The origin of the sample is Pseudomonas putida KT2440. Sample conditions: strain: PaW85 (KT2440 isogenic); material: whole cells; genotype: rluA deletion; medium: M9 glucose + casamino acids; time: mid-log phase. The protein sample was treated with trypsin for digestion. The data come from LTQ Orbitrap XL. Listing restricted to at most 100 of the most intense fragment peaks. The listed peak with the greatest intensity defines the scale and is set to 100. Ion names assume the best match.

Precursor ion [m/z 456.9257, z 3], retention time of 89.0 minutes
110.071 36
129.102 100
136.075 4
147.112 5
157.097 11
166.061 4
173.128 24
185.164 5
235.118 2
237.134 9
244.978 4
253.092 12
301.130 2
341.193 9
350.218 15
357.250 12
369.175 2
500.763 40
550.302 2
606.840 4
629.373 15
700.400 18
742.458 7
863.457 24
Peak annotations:
mz,ion
129.10,a2
500.76,y9 2+
110.07,imm(H)
863.46,y8
700.40,y7
350.22,int. IVH
357.25,y3
157.10,b2
237.13,int. VH
147.11,y1
606.84,y11 2+
136.08,imm(Y)
301.13,int. HY
550.30,y10 2+
Putative IDs:
- GVIVHYGGQTPLK (0.99)
Formula: C63H101N17O17
Calculated mass: 1367.7561 Da
Mass error: -0.6 ppm
Share of listed intensity explained: 77%
Bonds covered: 7 of 12
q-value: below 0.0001
Protein: Carbamoyl phosphate synthase large chain (carB, Q88DU6)
Location: 636-648
Residues the ladder does not order: G1-V2, G7-T10, P11-L12